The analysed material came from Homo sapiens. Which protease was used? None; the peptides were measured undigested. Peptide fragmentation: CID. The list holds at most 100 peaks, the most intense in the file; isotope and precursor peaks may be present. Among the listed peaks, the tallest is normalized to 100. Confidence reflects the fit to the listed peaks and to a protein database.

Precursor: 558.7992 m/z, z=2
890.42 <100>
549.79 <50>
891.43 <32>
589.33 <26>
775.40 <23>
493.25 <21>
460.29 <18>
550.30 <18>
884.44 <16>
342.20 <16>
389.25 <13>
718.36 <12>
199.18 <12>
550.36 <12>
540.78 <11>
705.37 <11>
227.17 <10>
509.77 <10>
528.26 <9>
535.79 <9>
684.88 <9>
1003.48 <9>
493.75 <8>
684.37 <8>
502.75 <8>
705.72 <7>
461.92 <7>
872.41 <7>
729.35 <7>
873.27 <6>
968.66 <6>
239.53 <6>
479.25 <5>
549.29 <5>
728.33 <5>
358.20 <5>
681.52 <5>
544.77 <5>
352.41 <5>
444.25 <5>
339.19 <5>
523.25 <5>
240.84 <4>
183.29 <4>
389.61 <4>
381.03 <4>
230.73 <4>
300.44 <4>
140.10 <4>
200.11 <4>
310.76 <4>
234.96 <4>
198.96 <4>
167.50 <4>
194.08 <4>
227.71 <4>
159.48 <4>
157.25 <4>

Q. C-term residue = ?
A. Leucine or isoleucine, i.e. L/I.

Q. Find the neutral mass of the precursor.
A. 1115.584 Da. Working: subtract the proton mass 1.00728 from the m/z, then multiply by 2.

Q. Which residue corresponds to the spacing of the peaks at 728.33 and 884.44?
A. Observed 156.11, residue mass 156.10, matched to arginine (R).

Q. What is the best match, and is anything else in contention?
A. ILDGEEARTI
Confidence: 99%

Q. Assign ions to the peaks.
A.
199.18	a2
227.17	b2
342.20	b3
389.25	y3
460.29	y4
493.25	b9^2
493.75	b9^2 13C
528.26	b5
549.79	precursor-18^2
550.30	precursor-18^2 13C
589.33	y5
718.36	y6
728.33	b7
775.40	y7
872.41	y8-18
884.44	b8
890.42	y8
891.43	y8 13C